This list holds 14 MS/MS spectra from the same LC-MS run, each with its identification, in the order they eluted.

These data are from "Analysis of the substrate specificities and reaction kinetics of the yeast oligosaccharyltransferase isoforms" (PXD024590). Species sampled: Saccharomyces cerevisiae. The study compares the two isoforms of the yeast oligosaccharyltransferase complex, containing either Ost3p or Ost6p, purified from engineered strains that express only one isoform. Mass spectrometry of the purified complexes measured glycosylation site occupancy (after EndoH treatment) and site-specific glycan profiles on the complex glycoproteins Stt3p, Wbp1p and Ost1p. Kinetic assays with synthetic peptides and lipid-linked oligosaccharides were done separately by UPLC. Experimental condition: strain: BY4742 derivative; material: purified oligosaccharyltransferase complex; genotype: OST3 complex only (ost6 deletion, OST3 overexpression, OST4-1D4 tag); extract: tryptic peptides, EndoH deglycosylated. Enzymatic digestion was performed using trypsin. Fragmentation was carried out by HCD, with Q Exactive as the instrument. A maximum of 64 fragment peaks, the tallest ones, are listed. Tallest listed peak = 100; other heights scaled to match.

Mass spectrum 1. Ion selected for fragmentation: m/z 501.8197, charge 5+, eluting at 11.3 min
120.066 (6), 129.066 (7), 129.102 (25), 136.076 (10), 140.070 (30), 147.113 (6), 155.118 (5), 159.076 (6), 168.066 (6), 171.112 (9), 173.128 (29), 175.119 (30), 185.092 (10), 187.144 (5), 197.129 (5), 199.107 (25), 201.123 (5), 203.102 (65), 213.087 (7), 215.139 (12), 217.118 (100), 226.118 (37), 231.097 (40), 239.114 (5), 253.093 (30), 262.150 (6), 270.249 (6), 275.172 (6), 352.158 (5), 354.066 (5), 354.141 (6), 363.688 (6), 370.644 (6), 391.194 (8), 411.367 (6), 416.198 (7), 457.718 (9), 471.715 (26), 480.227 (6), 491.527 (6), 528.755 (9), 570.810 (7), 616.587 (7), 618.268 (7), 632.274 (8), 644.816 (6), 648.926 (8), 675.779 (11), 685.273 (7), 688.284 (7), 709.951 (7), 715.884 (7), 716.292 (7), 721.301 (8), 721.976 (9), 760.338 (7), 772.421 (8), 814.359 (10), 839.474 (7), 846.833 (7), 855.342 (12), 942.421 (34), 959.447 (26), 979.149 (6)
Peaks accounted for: {"y1 +R": 175.119, "y5": 632.274, "y6 +Q": 760.338, "y10²⁺": 618.268, "y11²⁺ +D": 675.779, "y14²⁺ +TEE": 855.342, "y18³⁺": 721.301, "b2 +TE": 231.097, "y14-NH3²⁺": 846.833, "b2-H2O": 213.087, "a2": 203.102, "internal DHT": 354.141}
Proposed sequence: TEITVDHTEEDSHNHQNNNDR
Estimated confidence: 0.90
Error: +2.9 ppm; Backbone bonds with an ion: 8 of 20; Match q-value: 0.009

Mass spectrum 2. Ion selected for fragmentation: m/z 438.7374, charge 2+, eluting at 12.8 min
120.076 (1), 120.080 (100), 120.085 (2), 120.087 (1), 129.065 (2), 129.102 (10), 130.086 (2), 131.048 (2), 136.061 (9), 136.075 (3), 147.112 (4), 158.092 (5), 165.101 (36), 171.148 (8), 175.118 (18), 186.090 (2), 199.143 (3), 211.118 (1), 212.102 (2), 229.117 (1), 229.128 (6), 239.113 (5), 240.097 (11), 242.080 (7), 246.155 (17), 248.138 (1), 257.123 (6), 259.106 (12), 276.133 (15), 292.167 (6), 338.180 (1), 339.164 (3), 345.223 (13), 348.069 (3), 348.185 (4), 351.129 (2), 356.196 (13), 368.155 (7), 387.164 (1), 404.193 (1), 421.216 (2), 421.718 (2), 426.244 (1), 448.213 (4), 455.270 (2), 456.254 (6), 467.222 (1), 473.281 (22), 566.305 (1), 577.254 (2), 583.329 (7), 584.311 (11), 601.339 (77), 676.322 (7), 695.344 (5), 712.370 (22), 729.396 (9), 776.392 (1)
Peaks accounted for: {"y1 +R": 175.118, "y2 +A": 246.155, "y3 +V": 345.223, "y4 +Q": 473.281, "y5 +Q": 601.339, "y6 +Q": 729.396, "b2 +FQ": 276.133, "b3 +Q": 404.193, "y1-NH3": 158.092, "y2-NH3": 229.128, "y4-H2O": 455.270, "y4-NH3": 456.254, "y5-NH3": 584.311, "y6-NH3": 712.370, "b2-NH3": 259.106, "b3-NH3": 387.164, "a2": 248.138, "internal QQ": 257.123, "imm F": 120.080}
Proposed sequence: FQQQVAR
Estimated confidence: 0.99
Error: -1.3 ppm; Backbone bonds with an ion: 6 of 6; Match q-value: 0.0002

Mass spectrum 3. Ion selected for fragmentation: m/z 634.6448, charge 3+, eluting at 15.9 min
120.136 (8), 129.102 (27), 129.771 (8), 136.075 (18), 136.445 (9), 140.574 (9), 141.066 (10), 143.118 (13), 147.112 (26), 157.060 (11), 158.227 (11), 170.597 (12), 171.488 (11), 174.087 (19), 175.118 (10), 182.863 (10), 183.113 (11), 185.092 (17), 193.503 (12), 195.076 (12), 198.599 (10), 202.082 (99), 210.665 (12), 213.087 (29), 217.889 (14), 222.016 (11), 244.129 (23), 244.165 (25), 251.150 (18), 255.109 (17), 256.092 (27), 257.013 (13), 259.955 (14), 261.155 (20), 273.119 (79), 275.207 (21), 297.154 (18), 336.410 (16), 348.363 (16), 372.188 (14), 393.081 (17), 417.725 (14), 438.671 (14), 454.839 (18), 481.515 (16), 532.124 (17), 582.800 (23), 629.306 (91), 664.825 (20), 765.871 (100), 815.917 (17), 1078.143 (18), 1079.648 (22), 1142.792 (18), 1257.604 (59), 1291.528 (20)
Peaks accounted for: {"y1 +K": 147.112, "y2 +N": 261.155, "y11": 1257.604, "y11²⁺": 629.306, "y12²⁺ +A": 664.825, "y14²⁺ +TT": 765.871, "b2 +NS": 202.082, "b3 +A": 273.119, "b4 +V": 372.188, "y1-H2O": 129.102, "y2-NH3": 244.129, "b3-H2O": 255.109, "b3-NH3": 256.092, "a2": 174.087, "internal PAQ": 297.154}
Proposed sequence: NSAVTTAPAQKDDVENNK
Estimated confidence: 0.90
Error: -0.0 ppm; Backbone bonds with an ion: 7 of 17; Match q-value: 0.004

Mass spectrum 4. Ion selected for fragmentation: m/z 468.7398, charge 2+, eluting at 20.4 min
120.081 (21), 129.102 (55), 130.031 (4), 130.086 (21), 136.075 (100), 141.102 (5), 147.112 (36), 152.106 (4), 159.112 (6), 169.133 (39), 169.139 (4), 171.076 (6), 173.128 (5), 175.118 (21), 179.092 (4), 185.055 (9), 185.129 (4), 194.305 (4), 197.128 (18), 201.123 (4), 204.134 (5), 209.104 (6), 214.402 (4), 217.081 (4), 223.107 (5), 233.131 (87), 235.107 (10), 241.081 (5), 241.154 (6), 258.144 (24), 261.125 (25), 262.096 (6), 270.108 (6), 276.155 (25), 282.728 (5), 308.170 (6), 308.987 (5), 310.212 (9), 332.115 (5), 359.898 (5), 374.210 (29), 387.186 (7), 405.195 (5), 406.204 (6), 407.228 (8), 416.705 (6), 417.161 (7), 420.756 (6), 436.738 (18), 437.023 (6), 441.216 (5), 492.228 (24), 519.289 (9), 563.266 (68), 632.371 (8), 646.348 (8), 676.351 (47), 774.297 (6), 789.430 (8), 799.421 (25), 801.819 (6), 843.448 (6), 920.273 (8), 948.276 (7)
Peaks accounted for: {"y1 +K": 147.112, "y2 +E": 276.155, "y3 +E": 405.195, "y4 +S": 492.228, "y5 +A": 563.266, "y6 +I": 676.351, "y7 +L": 789.430, "b2 +M[+15.9949]L": 261.125, "b3 +I": 374.210, "y1-H2O": 129.102, "y1-NH3": 130.086, "y2-H2O": 258.144, "y3-H2O": 387.186, "b2-CH4SO": 197.128, "b3-CH4SO": 310.212, "a2": 233.131, "precursor-CH4SO²⁺": 436.738, "internal IA": 185.129, "internal SE": 217.081, "internal ASEE": 417.161}
Proposed sequence: M[+15.9949]LIASEEK
Estimated confidence: 0.99
Error: +1.8 ppm; Backbone bonds with an ion: 7 of 7; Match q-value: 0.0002

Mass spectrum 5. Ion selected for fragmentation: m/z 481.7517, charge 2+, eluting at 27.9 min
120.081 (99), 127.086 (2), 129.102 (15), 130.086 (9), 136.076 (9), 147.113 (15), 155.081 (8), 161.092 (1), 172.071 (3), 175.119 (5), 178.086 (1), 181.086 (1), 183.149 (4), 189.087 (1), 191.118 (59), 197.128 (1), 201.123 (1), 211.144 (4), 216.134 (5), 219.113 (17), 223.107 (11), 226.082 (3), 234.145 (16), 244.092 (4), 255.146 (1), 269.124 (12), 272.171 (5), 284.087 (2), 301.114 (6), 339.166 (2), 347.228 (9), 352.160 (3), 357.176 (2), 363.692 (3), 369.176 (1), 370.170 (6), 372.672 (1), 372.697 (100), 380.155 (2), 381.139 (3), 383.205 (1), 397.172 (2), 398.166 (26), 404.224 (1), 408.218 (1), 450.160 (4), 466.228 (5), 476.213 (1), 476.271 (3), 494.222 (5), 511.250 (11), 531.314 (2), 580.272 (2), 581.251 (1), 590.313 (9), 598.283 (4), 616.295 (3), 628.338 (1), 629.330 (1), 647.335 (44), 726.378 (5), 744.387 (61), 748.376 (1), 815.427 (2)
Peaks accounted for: {"y1 +K": 147.113, "y2 +S": 234.145, "y3 +L": 347.228, "y4 +E": 476.271, "y5 +N": 590.313, "y6 +G": 647.335, "y7 +P": 744.387, "y7²⁺": 372.697, "y8 +A": 815.427, "y8²⁺": 408.218, "b2 +FA": 219.113, "y1-H2O": 129.102, "y1-NH3": 130.086, "y2-H2O": 216.134, "y6-H2O": 629.330, "y7-H2O": 726.378, "y7-H2O²⁺": 363.692, "a2": 191.118, "internal PG-CO": 127.086, "internal PG": 155.081, "internal GN": 172.071, "internal LS": 201.123, "internal NE-H2O": 226.082, "internal NE": 244.092, "internal PGN": 269.124, "internal GNE": 301.114, "internal NEL-H2O": 339.166, "internal NEL": 357.176, "internal PGNE": 398.166, "internal PGNEL": 511.250, "internal PGNELS": 598.283, "imm F": 120.081}
Proposed sequence: FAPGNELSK
Estimated confidence: 0.99
Error: +2.0 ppm; Backbone bonds with an ion: 8 of 8; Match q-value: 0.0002

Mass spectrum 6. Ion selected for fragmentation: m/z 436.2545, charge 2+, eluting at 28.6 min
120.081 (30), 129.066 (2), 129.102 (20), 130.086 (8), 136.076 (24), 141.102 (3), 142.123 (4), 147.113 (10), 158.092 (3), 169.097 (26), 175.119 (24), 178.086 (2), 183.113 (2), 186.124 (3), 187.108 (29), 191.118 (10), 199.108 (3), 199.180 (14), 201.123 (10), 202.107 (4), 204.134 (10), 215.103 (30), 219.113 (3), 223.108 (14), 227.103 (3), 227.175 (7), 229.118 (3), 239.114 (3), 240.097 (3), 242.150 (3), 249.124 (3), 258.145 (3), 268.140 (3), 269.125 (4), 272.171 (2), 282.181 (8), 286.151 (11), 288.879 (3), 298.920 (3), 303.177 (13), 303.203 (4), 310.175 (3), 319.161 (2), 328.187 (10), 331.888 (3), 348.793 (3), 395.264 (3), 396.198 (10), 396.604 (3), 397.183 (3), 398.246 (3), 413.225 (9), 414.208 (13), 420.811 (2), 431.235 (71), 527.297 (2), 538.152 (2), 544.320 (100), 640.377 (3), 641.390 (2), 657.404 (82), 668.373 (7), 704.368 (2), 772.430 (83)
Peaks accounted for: {"y1 +R": 175.119, "y2 +Q": 303.177, "y3 +Q": 431.235, "y4 +I": 544.320, "y5 +I": 657.404, "y6 +D": 772.430, "b2 +VD": 215.103, "b3 +I": 328.187, "y1-NH3": 158.092, "y2-NH3": 286.151, "y3-H2O": 413.225, "y3-NH3": 414.208, "y4-NH3": 527.297, "y5-NH3": 640.377, "b3-H2O": 310.175, "a2": 187.108, "internal II-CO": 199.180, "internal DI-CO": 201.123, "internal II": 227.175, "internal DI": 229.118, "internal IQ": 242.150}
Proposed sequence: VDIIQQR
Estimated confidence: 0.99
Error: +2.4 ppm; Backbone bonds with an ion: 6 of 6; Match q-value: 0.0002

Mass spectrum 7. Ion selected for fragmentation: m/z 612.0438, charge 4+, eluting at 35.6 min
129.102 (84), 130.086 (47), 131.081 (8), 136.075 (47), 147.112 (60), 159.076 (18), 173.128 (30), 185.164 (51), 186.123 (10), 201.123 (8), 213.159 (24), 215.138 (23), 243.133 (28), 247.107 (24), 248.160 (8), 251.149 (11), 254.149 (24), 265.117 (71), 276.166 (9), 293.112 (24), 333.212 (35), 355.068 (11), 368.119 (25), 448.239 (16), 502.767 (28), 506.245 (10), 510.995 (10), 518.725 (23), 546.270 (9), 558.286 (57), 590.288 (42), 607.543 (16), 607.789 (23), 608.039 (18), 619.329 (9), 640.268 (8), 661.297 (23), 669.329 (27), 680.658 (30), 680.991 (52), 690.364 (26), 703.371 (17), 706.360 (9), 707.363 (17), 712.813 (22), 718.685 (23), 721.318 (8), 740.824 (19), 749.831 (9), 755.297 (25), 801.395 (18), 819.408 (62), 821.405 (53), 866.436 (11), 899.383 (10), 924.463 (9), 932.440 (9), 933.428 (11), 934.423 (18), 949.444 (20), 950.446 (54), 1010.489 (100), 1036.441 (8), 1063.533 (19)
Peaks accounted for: {"y1 +K": 147.112, "y3 +SV": 333.212, "y4 +D": 448.239, "y6 +EL": 690.364, "y7 +E": 819.408, "y9²⁺ +GK": 502.767, "y15³⁺": 558.286, "y18³⁺ +HDD": 680.658, "b2 +EY": 293.112, "b12²⁺": 721.318, "b13²⁺ +G": 749.831, "y1-H2O": 129.102, "y1-NH3": 130.086, "y7-H2O": 801.395, "y13-H2O²⁺": 706.360, "b5-H2O": 640.268, "b6-H2O": 755.297, "b13-H2O²⁺": 740.824, "a2": 265.117, "precursor-H2O⁴⁺": 607.543, "precursor-NH3⁴⁺": 607.789, "internal GK": 186.123, "internal EL-CO": 215.138, "internal EL": 243.133, "internal LH": 251.149, "internal HDD": 368.119, "imm Y": 136.075, "precursor-NH3⁴⁺+i": 608.039, "y18³⁺+i": 680.991}
Proposed sequence: EYLHDDSRPVNDGKEELDSVK
Estimated confidence: 0.99
Error: +0.2 ppm; Backbone bonds with an ion: 10 of 20; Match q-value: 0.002

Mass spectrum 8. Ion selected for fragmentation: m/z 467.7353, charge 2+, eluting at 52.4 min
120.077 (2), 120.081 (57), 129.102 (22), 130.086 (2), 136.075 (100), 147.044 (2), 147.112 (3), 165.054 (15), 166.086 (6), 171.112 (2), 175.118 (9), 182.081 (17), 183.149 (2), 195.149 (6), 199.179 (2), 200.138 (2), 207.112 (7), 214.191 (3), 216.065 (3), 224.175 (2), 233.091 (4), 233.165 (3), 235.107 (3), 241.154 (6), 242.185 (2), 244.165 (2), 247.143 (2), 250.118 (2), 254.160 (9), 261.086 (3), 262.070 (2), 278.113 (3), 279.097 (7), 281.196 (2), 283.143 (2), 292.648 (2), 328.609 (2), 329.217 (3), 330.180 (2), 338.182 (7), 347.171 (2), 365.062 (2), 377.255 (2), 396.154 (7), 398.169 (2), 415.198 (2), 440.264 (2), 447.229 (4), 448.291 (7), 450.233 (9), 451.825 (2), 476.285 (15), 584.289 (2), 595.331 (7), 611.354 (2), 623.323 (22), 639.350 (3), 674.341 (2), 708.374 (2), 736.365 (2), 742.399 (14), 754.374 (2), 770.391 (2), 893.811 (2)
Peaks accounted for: {"y1 +Y": 182.081, "b2 +KL": 242.185, "b3 +S": 329.217, "b4 +F": 476.285, "b5 +Y": 639.350, "y2-H2O": 278.113, "y2-NH3": 279.097, "b2-H2O": 224.175, "b6-NH3": 736.365, "a2": 214.191, "a4": 448.291, "a5": 611.354, "internal SF-CO": 207.112, "internal SF": 235.107, "internal SFY": 398.169, "imm F": 120.081, "imm Y": 136.075}
Proposed sequence: KLSFYNY
Estimated confidence: 0.98
Error: -3.8 ppm; Backbone bonds with an ion: 5 of 6; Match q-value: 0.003

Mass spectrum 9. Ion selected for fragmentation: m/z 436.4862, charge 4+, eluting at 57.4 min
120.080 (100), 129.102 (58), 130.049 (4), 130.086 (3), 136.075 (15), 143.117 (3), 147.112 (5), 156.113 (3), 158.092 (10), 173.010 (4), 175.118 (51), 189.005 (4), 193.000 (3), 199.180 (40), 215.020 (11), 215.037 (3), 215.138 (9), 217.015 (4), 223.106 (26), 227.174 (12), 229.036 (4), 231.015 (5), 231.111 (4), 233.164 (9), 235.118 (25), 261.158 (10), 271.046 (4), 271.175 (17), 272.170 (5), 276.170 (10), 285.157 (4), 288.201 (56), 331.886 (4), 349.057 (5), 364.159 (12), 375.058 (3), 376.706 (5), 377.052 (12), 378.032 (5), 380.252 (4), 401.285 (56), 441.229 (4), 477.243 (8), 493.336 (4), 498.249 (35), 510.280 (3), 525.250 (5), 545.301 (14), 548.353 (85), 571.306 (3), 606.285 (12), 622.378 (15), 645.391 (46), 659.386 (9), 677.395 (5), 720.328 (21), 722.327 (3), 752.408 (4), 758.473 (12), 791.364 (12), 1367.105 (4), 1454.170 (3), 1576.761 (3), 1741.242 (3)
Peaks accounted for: {"y1 +R": 175.118, "y2 +L": 288.201, "y3 +L": 401.285, "y4 +F": 548.353, "y5 +E": 677.395, "b2 +FK": 276.170, "b4 +PH": 510.280, "b6 +EL": 752.408, "b6²⁺": 376.706, "b7²⁺ +E": 441.229, "b8²⁺ +N": 498.249, "y1-NH3": 158.092, "y2-NH3": 271.175, "y5-H2O": 659.386, "b9-NH3²⁺": 525.250, "internal LL-CO": 199.180, "internal LL": 227.174, "internal FL-CO": 233.164, "internal PH": 235.118, "internal FL": 261.158, "internal PHE": 364.159, "internal PHEL": 477.243, "internal PHELE": 606.285, "internal PHELEN": 720.328, "imm F": 120.080}
Proposed sequence: FKPHELENAEFLLR
Estimated confidence: 0.98
Error: +0.3 ppm; Backbone bonds with an ion: 10 of 13; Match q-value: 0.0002

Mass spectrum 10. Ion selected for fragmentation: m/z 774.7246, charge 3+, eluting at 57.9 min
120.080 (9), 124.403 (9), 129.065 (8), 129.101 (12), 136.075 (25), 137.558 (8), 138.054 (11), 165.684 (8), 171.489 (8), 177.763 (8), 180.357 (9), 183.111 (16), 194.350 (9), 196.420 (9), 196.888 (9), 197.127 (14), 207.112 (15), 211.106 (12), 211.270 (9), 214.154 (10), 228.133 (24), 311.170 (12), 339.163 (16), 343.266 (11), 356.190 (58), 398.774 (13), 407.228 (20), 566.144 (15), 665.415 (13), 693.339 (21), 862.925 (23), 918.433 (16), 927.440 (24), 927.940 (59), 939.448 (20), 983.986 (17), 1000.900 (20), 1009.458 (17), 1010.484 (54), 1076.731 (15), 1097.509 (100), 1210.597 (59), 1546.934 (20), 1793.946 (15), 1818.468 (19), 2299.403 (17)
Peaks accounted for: {"y7": 939.448, "y8 +A": 1010.484, "y9 +S": 1097.509, "y10 +L": 1210.597, "y15²⁺": 862.925, "y16²⁺ +E": 927.440, "y17²⁺ +L": 983.986, "b2 +LN": 228.133, "b3 +Q": 356.190, "y1-H2O": 129.101, "y16-H2O²⁺": 918.433, "b2-NH3": 211.106, "b3-NH3": 339.163, "imm Y": 136.075}
Proposed sequence: LNQLESENALLSASYEQERK
Estimated confidence: 0.90
Error: +0.9 ppm; Backbone bonds with an ion: 8 of 19; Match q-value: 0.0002

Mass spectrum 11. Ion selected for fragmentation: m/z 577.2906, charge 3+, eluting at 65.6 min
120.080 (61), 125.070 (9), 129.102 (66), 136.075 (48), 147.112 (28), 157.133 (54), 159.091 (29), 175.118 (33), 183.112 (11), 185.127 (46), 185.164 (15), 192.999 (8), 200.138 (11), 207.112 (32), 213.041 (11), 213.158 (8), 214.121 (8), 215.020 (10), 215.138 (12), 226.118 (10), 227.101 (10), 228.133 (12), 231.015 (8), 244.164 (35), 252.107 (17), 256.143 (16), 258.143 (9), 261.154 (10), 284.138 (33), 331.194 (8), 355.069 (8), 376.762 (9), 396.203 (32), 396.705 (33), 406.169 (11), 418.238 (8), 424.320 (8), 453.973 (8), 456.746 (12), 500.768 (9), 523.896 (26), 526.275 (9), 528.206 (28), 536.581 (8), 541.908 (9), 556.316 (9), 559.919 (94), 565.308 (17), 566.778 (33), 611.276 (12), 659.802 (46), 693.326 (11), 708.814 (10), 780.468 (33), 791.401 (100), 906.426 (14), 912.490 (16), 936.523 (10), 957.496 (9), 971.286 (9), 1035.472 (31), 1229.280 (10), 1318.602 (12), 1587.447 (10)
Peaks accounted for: {"y1 +R": 175.118, "y3 +KD": 418.238, "y4 +F": 565.308, "y6 +PE": 791.401, "y6²⁺": 396.203, "y7 +D": 906.426, "y8 +E": 1035.472, "y9²⁺ +W": 611.276, "y10 +P": 1318.602, "y10²⁺": 659.802, "b2 +LA": 185.127, "a2": 157.133, "internal PWED": 528.206, "imm F": 120.080, "imm W": 159.091}
Proposed sequence: LAINPWEDPEFKDR
Estimated confidence: 0.99
Error: +1.6 ppm; Backbone bonds with an ion: 9 of 13; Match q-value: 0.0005

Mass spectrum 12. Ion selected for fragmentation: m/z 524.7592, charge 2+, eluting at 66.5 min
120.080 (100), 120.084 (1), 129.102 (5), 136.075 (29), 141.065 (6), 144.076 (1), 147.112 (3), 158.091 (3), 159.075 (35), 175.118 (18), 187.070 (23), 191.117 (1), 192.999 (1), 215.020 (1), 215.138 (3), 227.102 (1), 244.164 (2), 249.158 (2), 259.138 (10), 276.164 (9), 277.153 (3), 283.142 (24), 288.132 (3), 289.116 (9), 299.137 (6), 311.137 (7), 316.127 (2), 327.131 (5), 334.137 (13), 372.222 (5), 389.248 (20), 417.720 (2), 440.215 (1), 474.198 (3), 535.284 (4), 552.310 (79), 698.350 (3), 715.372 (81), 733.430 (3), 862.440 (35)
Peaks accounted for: {"y1 +R": 175.118, "y2 +T": 276.164, "y3 +L": 389.248, "y4 +Y": 552.310, "y5 +Y": 715.372, "y6 +F": 862.440, "b2 +DA": 187.070, "b3 +F": 334.137, "y1-NH3": 158.091, "y2-NH3": 259.138, "y3-NH3": 372.222, "y4-NH3": 535.284, "y5-NH3": 698.350, "b3-H2O": 316.127, "a2": 159.075, "internal LT": 215.138, "internal YL-CO": 249.158, "internal YL": 277.153, "internal FY-CO": 283.142, "internal YY-CO": 299.137, "internal FY": 311.137, "internal YY": 327.131, "internal YYL": 440.215, "internal FYY": 474.198, "imm F": 120.080, "imm Y": 136.075}
Proposed sequence: DAFYYLTR
Estimated confidence: 0.99
Error: +1.2 ppm; Backbone bonds with an ion: 6 of 7; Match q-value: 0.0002

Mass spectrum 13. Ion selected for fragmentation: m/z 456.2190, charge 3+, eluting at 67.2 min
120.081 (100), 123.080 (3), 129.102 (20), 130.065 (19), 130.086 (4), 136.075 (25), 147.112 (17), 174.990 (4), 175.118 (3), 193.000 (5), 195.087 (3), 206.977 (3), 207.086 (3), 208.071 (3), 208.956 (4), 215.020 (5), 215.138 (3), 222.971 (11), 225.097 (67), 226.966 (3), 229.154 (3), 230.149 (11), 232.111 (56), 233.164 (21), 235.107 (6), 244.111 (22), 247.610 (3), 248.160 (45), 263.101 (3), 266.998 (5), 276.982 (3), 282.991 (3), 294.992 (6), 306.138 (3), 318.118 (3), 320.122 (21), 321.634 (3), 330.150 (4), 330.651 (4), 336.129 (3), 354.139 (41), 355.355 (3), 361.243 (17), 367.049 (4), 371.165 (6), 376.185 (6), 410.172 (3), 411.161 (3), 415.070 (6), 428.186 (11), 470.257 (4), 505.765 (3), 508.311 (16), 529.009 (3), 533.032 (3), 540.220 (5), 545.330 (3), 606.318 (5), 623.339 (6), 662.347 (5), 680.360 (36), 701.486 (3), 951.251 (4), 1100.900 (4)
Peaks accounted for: {"y1 +K": 147.112, "y2 +T": 248.160, "y3 +I": 361.243, "y4 +F": 508.311, "y5 +D": 623.339, "y6 +G": 680.360, "b2 +SH": 225.097, "b3 +E": 354.139, "b4 +W": 540.220, "y1-H2O": 129.102, "y1-NH3": 130.086, "y2-H2O": 230.149, "y6-H2O": 662.347, "b2-H2O": 207.086, "b3-H2O": 336.129, "internal IT": 215.138, "internal DF-CO": 235.107, "internal DF": 263.101, "internal FGD": 320.122, "internal DFI": 376.185, "imm F": 120.081}
Proposed sequence: SHEWFGDFITK
Estimated confidence: 0.99
Error: -0.1 ppm; Backbone bonds with an ion: 9 of 10; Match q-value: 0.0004

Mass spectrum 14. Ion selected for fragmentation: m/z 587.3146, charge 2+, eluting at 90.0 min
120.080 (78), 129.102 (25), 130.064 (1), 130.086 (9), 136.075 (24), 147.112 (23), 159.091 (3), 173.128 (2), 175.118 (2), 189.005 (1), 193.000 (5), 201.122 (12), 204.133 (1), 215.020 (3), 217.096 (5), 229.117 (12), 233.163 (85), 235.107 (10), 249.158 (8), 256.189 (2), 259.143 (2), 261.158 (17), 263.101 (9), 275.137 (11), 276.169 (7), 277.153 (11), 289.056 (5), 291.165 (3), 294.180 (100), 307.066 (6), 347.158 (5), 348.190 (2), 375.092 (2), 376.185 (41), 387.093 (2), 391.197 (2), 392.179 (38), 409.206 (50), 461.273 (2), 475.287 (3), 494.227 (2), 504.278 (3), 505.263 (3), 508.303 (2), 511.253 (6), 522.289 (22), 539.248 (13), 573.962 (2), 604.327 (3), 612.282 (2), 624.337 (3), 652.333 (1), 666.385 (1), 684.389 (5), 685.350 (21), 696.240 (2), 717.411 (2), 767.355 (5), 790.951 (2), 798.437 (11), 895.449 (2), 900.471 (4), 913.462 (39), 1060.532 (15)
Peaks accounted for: {"y1 +K": 147.112, "y2 +F": 294.180, "y3 +D": 409.206, "y4 +L": 522.289, "y5 +Y": 685.350, "y6 +I": 798.437, "y7 +D": 913.462, "y8 +F": 1060.532, "b2 +IF": 261.158, "b3 +D": 376.185, "b5 +IY": 652.333, "y1-H2O": 129.102, "y1-NH3": 130.086, "y2-H2O": 276.169, "y2-NH3": 277.153, "y3-H2O": 391.197, "y3-NH3": 392.179, "y4-H2O": 504.278, "y4-NH3": 505.263, "y7-H2O": 895.449, "a2": 233.163, "a3": 348.190, "a5": 624.337, "internal DI-CO": 201.122, "internal DI": 229.117, "internal FD-CO": 235.107, "internal FD": 263.101, "internal FDIY": 539.248, "imm F": 120.080, "imm Y": 136.075}
Proposed sequence: IFDIYLDFK
Estimated confidence: 0.99
Error: +2.5 ppm; Backbone bonds with an ion: 8 of 8; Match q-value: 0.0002